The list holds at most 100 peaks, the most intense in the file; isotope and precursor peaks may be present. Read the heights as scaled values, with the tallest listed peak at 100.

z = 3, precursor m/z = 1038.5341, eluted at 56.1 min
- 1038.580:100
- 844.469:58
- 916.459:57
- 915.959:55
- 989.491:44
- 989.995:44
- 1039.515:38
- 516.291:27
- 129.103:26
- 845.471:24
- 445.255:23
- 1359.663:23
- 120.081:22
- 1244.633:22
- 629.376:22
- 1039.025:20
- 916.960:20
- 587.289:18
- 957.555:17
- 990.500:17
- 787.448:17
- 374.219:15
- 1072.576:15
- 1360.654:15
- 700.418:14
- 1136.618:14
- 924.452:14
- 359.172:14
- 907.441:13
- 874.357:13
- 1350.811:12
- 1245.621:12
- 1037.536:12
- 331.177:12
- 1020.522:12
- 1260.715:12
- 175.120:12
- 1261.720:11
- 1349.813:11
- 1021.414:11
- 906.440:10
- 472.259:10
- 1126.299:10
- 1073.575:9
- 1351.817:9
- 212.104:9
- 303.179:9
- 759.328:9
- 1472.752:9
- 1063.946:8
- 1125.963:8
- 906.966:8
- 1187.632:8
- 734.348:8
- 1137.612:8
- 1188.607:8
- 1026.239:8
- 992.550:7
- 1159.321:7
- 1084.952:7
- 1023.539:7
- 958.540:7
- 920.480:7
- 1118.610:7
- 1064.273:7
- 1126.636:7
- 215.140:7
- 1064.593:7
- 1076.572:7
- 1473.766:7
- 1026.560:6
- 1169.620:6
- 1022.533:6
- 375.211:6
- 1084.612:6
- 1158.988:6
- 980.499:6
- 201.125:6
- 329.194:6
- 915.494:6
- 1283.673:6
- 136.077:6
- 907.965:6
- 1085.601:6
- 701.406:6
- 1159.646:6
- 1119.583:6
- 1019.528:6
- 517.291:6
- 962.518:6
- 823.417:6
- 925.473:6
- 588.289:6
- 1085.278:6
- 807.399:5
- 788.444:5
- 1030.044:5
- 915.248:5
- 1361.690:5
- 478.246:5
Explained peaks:
844.47 → y9+
916.46 → y19++ iso1
915.96 → y19++
989.49 → y20++
990.00 → y20++ iso1
516.29 → y5+
845.47 → y9+ iso1
445.26 → y4+
1359.66 → y14+
120.08 → immonium F
1244.63 → y13+
629.38 → y6+
916.96 → y19++ iso2
587.29 → internal PGGFLD
957.56 → y10+
990.50 → y20++ iso2
787.45 → y8+
374.22 → y3+
1072.58 → y11+
700.42 → y7+
924.45 → b8+
359.17 → internal FPGG
907.44 → y19-NH3++
175.12 → y1+
906.44 → b8-H2O+
472.26 → internal PGGFL
1073.58 → y11+ iso1
212.10 → internal PGG
303.18 → y2+
1472.75 → y15+
215.14 → internal TL
1473.77 → y15+ iso1
201.13 → b2+
1283.67 → b11+
136.08 → immonium Y
1119.58 → b10-NH3+
1019.53 → b9-H2O+
517.29 → y5+ iso1
588.29 → internal PGGFLD iso1
Candidate peptides:
1. VTLADYNFLVFPGGFLDGDDLGSALAAAQR | 99%
Modified residues: none
Chemical formula: C142H213N35O44
Monoisotopic mass: 3112.5506 Da
Share of listed intensity explained: 53%
Bonds covered: 18 of 29
Species: Nitratidesulfovibrio vulgaris
Residues the ladder does not order: V1-T2, L3-F8, L9-V10, P12-F15, G18-D19

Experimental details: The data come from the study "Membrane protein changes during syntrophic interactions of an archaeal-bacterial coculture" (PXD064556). Organisms in this study: Nitratidesulfovibrio vulgaris str. Hildenborough and Methanococcus maripaludis S2. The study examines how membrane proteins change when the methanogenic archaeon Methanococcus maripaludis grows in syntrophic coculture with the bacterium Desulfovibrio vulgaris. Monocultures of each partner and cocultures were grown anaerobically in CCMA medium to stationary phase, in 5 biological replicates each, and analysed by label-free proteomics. The sample: material: whole cells; medium: CCMA medium, anaerobic, 37 °C; time: stationary phase. Cleavage enzyme: trypsin. For these measurements the instrument was Orbitrap Exploris 480 and fragmentation was done by HCD.